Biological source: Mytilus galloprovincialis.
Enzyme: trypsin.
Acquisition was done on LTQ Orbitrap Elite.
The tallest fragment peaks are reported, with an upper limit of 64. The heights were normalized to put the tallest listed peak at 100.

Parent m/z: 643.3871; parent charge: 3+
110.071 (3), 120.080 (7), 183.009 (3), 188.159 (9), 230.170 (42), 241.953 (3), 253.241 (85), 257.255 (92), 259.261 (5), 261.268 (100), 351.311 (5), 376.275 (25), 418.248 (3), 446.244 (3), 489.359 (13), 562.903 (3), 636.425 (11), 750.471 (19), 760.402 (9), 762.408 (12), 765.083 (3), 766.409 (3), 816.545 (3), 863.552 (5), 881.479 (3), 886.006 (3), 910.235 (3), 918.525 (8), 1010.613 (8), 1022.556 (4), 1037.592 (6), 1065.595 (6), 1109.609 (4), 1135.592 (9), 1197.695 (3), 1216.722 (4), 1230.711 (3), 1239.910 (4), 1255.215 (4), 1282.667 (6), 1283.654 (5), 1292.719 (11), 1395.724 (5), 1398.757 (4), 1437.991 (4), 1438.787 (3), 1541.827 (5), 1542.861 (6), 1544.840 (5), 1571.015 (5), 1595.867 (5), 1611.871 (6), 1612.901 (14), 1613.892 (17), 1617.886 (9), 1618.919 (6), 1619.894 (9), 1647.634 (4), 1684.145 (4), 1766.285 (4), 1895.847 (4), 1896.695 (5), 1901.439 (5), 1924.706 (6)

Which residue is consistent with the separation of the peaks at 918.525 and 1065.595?
Here the gap is 147.070, a match for phenylalanine (F) with its residue mass of 147.068.

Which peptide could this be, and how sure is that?
(tmt)-SEK(tmt)DFLNFIK(tmt) 0.99

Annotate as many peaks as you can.
imm F (120.080); cleaved tag (230.170); y(1) (376.275); a(2) (418.248); b(2) (446.244); y(2) (489.359); y(3) (636.425); y(4) (750.471); y(5) (863.552); b(4) (918.525); y(6) (1010.613); b(5) (1065.595); b(7) (1292.719)

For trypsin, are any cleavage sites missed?
Cleavage was missed after K3, for a total of 1.

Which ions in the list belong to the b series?
b2, b4, b5 and b7.

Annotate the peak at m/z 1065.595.
The peak at m/z 1065.595 belongs to b(5), i.e. the first 5 residues (SEKDF), charge 1+.